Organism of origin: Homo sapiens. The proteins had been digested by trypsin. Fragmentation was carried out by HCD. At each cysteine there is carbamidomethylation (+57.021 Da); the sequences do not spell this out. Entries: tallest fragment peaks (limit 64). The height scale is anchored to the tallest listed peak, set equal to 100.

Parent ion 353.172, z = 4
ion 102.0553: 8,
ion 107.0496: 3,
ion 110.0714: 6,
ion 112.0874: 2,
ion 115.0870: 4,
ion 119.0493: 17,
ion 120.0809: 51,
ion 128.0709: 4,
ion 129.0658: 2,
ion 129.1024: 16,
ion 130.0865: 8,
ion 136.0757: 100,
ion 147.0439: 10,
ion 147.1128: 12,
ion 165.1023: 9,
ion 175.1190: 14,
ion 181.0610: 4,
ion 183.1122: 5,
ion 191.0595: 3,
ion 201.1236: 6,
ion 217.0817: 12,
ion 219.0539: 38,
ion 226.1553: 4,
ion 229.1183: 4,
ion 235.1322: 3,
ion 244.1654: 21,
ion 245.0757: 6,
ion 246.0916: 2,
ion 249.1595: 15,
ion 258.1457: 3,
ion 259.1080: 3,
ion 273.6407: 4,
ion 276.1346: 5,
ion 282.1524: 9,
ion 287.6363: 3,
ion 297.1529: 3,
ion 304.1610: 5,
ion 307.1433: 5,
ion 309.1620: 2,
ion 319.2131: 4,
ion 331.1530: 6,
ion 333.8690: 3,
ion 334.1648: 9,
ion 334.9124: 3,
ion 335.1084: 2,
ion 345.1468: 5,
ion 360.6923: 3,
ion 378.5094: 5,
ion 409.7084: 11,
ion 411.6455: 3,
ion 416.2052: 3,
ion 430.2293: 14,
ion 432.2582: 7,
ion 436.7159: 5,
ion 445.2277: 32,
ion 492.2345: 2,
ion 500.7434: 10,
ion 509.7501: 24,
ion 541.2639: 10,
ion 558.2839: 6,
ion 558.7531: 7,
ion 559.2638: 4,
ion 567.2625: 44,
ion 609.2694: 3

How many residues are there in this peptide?
A total of 11 residues.

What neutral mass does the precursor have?
1408.659 Da, found by subtracting 1.00728 from the m/z and multiplying the difference by 4.

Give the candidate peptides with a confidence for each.
YLDEADRDKER, probability 99%

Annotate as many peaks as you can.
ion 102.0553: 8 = immonium E,
ion 107.0496: 3 = unassigned,
ion 110.0714: 6 = unassigned,
ion 112.0874: 2 = immonium R-17,
ion 115.0870: 4 = unassigned,
ion 119.0493: 17 = unassigned,
ion 120.0809: 51 = unassigned,
ion 128.0709: 4 = unassigned,
ion 129.0658: 2 = unassigned,
ion 129.1024: 16 = unassigned,
ion 130.0865: 8 = unassigned,
ion 136.0757: 100 = immonium Y,
ion 147.0439: 10 = unassigned,
ion 147.1128: 12 = unassigned,
ion 165.1023: 9 = unassigned,
ion 175.1190: 14 = y_1,
ion 181.0610: 4 = unassigned,
ion 183.1122: 5 = unassigned,
ion 191.0595: 3 = unassigned,
ion 201.1236: 6 = internal-LD-28,
ion 217.0817: 12 = internal-DE-28,
ion 219.0539: 38 = unassigned,
ion 226.1553: 4 = unassigned,
ion 229.1183: 4 = internal-LD,
ion 235.1322: 3 = y_5^3,
ion 244.1654: 21 = unassigned,
ion 245.0757: 6 = internal-DE,
ion 246.0916: 2 = unassigned,
ion 249.1595: 15 = a_2,
ion 258.1457: 3 = internal-KE,
ion 259.1080: 3 = unassigned,
ion 273.6407: 4 = unassigned,
ion 276.1346: 5 = unassigned,
ion 282.1524: 9 = unassigned,
ion 287.6363: 3 = unassigned,
ion 297.1529: 3 = y_7^3,
ion 304.1610: 5 = y_2,
ion 307.1433: 5 = unassigned,
ion 309.1620: 2 = unassigned,
ion 319.2131: 4 = unassigned,
ion 331.1530: 6 = unassigned,
ion 333.8690: 3 = unassigned,
ion 334.1648: 9 = unassigned,
ion 334.9124: 3 = unassigned,
ion 335.1084: 2 = unassigned,
ion 345.1468: 5 = unassigned,
ion 360.6923: 3 = unassigned,
ion 378.5094: 5 = y_9^3,
ion 409.7084: 11 = y_6^2,
ion 411.6455: 3 = unassigned,
ion 416.2052: 3 = y_10^3,
ion 430.2293: 14 = unassigned,
ion 432.2582: 7 = y_3,
ion 436.7159: 5 = y_7-17^2,
ion 445.2277: 32 = y_7^2,
ion 492.2345: 2 = unassigned,
ion 500.7434: 10 = y_8-18^2,
ion 509.7501: 24 = y_8^2,
ion 541.2639: 10 = unassigned,
ion 558.2839: 6 = unassigned,
ion 558.7531: 7 = y_9-17^2,
ion 559.2638: 4 = unassigned,
ion 567.2625: 44 = y_9^2,
ion 609.2694: 3 = b_10-18^2

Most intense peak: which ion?
At m/z 136.0757 the ion is immonium Y, which denotes the immonium ion of tyrosine.

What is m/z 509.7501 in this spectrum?
For m/z 509.7501, the assignment is y_8^2: the last 8 residues (EADRDKER), charge 2+.